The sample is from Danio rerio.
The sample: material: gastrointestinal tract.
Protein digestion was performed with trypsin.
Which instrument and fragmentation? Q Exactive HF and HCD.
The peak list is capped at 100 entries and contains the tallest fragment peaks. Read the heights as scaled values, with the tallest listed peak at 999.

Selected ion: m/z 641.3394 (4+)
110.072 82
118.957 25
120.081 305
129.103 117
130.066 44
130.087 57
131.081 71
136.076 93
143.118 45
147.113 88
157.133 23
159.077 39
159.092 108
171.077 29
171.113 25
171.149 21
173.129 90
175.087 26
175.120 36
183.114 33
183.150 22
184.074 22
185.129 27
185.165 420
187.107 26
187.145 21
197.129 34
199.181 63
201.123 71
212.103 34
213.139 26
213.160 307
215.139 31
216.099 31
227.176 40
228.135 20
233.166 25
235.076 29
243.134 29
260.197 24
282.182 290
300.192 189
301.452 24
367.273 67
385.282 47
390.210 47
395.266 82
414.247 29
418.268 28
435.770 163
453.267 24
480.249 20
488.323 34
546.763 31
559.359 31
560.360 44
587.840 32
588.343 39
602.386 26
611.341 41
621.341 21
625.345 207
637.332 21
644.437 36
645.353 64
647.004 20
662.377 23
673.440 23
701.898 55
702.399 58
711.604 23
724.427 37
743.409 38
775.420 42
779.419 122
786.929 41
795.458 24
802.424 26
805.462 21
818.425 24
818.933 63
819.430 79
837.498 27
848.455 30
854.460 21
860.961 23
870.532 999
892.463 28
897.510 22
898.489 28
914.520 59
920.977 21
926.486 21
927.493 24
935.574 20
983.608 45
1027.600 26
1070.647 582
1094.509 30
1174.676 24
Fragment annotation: 147.113 = y1+ +K, 260.197 = y2+ +L, 914.520 = y7+, 1027.600 = y8+ +L, 1174.676 = y9+ +F, 587.840 = y9++, 645.353 = y10++ +D, 701.898 = y11++ +L, 775.420 = y12++ +M[Oxidation], 818.933 = y13++ +S, 892.463 = y14++ +F, 920.977 = y15++ +G, 159.077 = b2+ +SA, 414.247 = b4+ +VR, 625.345 = b6+ +PN, 779.419 = b8+ +PG, 390.210 = b8++, 926.486 = b9+ +F, 637.332 = b12++ +SM[Oxidation]L, 129.103 = y1-H2O+, 130.087 = y1-NH3+, 897.510 = y7-NH3+, 786.929 = y13-CH4SO++, 131.081 = a2+, 898.489 = a9+, 120.081 = F immonium, 159.092 = W immonium, 588.343 = y9++ iso1, 702.399 = y11++ iso1, 819.430 = y13++ iso1, 927.493 = b9+ iso1
Leading candidate: SAVRPNPGFSM[Oxidation]LDFLSQRPWLK (99%)
Modifications: oxidation on M11
Elemental formula: C117H180N32O31S
Mass error: +2.8 ppm
Explained intensity: 28%
Bond coverage: 14 of 21
Precursor neutral mass: 2561.328 Da
Termini: one end was not made by the enzyme